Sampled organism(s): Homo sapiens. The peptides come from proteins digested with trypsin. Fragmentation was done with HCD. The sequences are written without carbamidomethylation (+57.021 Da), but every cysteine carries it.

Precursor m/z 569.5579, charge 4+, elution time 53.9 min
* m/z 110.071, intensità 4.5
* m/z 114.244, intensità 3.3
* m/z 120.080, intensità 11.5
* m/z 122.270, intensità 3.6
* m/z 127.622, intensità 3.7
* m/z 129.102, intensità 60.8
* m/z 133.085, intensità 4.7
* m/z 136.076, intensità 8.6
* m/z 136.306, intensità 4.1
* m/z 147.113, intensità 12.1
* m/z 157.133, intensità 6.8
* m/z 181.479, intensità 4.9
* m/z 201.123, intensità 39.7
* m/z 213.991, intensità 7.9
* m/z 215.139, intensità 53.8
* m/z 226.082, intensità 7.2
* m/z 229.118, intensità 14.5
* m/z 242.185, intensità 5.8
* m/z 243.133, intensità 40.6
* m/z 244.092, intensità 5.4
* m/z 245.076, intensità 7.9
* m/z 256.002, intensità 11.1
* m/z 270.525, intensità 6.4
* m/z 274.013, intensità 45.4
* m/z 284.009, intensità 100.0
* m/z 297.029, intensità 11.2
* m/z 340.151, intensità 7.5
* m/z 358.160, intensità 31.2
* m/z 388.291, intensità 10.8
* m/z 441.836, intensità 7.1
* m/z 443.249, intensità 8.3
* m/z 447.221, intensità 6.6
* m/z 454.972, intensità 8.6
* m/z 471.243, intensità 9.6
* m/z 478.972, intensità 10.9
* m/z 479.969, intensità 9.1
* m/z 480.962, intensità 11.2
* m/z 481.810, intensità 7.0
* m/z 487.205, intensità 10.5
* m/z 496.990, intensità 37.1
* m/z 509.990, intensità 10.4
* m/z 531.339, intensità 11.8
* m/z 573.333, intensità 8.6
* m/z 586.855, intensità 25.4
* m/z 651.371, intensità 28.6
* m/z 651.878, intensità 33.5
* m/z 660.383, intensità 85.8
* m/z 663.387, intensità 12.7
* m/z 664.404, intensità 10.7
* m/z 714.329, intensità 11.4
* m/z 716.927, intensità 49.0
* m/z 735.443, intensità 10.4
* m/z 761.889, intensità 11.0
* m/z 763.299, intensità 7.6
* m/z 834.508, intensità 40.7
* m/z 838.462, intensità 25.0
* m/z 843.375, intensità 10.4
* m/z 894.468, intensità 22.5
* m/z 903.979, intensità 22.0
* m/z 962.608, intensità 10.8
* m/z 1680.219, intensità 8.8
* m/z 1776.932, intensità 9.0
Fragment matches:
y1 147.113
y3 388.291
y5 664.404
y6 735.443
y7 834.508
y8 962.608
y8++ 481.810
y9++ 531.339
y11++ 660.383
y12++ 716.927
y14++ 838.462
b2 243.133
b3 358.160
b4 471.243
b6 714.329
b7 843.375
y1-H2O 129.102
y10-H2O++ 586.855
y11-H2O++ 651.371
y11-NH3++ 651.878
y15-NH3++ 894.468
b3-H2O 340.151
b13-H2O++ 761.889
a2 215.139
a4 443.249
internal-DL-CO 201.123
internal-EN-H2O 226.082
internal-DL 229.118
internal-IK 242.185
internal-EN 244.092
internal-ED 245.076
internal-VAFE 447.221
internal-EDLE 487.205
immonium F 120.080
Leading candidate: IEDLENEIEEVKVAFEIKK
Confidence: 0.99
Other candidates: none close
Modified residues: none | Formula: C102H167N23O35 | Calculated monoisotopic mass: 2274.1995 Da | Matched intensity: 65% | Bonds covered: 14 of 18 | Protein: Centromere protein H (CENPH, Q9H3R5) | Protein's organism: Homo sapiens | Neutral mass: 2274.202 Da